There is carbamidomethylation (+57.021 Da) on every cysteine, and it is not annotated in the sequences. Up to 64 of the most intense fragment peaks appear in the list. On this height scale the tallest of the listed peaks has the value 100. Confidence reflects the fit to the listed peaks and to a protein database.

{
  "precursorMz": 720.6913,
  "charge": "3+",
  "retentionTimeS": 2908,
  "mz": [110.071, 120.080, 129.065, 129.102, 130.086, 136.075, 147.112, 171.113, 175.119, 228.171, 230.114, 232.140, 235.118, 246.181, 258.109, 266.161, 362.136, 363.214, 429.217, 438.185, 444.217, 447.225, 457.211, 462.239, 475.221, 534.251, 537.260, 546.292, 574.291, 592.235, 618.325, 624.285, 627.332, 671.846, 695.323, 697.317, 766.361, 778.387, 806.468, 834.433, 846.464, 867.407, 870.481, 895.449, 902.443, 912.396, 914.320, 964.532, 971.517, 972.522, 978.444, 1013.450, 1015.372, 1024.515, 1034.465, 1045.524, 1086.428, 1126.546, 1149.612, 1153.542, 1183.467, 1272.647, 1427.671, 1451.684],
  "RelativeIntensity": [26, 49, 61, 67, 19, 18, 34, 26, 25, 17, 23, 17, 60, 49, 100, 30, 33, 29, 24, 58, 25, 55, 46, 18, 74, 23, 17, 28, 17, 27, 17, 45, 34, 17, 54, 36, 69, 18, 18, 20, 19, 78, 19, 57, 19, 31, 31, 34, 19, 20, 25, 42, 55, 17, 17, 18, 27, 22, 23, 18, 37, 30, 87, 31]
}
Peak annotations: imm. H (110.071) | imm. F (120.080) | b2 (129.065) | y1-H2O (129.102) | y1-NH3 (130.086) | y1 (147.112) | a3 (230.114) | b3 (258.109) | internal PHK (363.214) | y3 (438.185) | y4 (537.260) | y5 (624.285) | y6 (695.323) | y7 (766.361) | y14(2+) (778.387) | y8 (867.407) | y16(2+) (895.449) | y9-NH3 (978.444) | y13 (1427.671)
First choice: GAELPHKPSFTQTAASVCMK - confident
Elemental formula: C93H150N26O29S2; Monoisotopic mass: 2159.0503 Da; Precursor error: +0.8 ppm; Share of listed intensity explained: 42%; Backbone bonds with an ion: 12 of 19; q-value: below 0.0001; From protein: Microtubule associated protein SPM2 (SPM2, S8GR18); Residues: 271-290; Neutral mass: 2159.052 Da

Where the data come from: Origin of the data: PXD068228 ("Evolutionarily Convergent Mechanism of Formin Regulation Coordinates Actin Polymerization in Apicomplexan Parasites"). The specimen is from Toxoplasma gondii ME49. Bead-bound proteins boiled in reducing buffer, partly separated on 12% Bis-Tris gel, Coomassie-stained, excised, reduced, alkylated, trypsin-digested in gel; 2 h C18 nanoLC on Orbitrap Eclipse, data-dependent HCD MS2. Sample conditions: strain: ME49; extract: in-gel tryptic digest. Proteins were digested with trypsin. Spectrometer: Orbitrap Eclipse.